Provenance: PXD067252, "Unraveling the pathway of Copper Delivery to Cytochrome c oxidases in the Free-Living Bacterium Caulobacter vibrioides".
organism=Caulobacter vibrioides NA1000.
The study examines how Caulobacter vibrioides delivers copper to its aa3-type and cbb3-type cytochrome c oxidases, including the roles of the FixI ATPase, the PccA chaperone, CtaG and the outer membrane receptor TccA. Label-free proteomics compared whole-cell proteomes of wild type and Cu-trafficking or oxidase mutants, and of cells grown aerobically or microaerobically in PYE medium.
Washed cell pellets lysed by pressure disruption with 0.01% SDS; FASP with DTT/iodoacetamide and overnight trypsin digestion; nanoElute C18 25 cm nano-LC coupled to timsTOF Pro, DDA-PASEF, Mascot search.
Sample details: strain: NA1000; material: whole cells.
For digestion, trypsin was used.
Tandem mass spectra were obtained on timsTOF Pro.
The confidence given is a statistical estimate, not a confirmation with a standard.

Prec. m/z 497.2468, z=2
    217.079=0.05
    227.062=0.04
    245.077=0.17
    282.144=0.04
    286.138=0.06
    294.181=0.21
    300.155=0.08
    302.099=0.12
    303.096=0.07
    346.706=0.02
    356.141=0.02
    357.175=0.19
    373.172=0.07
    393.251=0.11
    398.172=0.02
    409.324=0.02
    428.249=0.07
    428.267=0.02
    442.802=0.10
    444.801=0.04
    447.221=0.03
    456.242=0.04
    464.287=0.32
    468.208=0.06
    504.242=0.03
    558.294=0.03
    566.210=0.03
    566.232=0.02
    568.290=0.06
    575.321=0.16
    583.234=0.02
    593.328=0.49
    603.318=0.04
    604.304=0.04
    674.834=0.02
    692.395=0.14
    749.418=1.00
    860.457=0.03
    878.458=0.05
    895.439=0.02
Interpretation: DEGVEAVFK
Estimated confidence: confident
Competing matches: none found
PTMs: none
Bonds covered: 7 of 8
Order not fixed by the main ion series: F8-K9
Peak identities:
    217.079=0.05 (a_2+)
    227.062=0.04 (unassigned)
    245.077=0.17 (b_2+)
    282.144=0.04 (VEA-H2O internal)
    286.138=0.06 (EGV internal)
    294.181=0.21 (y_2+)
    300.155=0.08 (VEA internal)
    302.099=0.12 (b_3+)
    303.096=0.07 (unassigned)
    346.706=0.02 (y_6++)
    356.141=0.02 (unassigned)
    357.175=0.19 (GVEA internal)
    373.172=0.07 (unassigned)
    393.251=0.11 (y_3+)
    398.172=0.02 (unassigned)
    409.324=0.02 (unassigned)
    428.249=0.07 (unassigned)
    428.267=0.02 (unassigned)
    442.802=0.10 (unassigned)
    444.801=0.04 (unassigned)
    447.221=0.03 (EAVF internal)
    456.242=0.04 (unassigned)
    464.287=0.32 (y_4+)
    468.208=0.06 (unassigned)
    504.242=0.03 (unassigned)
    558.294=0.03 (unassigned)
    566.210=0.03 (unassigned)
    566.232=0.02 (unassigned)
    568.290=0.06 (unassigned)
    575.321=0.16 (y_5-H2O+)
    583.234=0.02 (b_6-H2O+)
    593.328=0.49 (y_5+)
    603.318=0.04 (unassigned)
    604.304=0.04 (unassigned)
    674.834=0.02 (unassigned)
    692.395=0.14 (y_6+)
    749.418=1.00 (y_7+)
    860.457=0.03 (y_8-H2O+)
    878.458=0.05 (y_8+)
    895.439=0.02 (unassigned)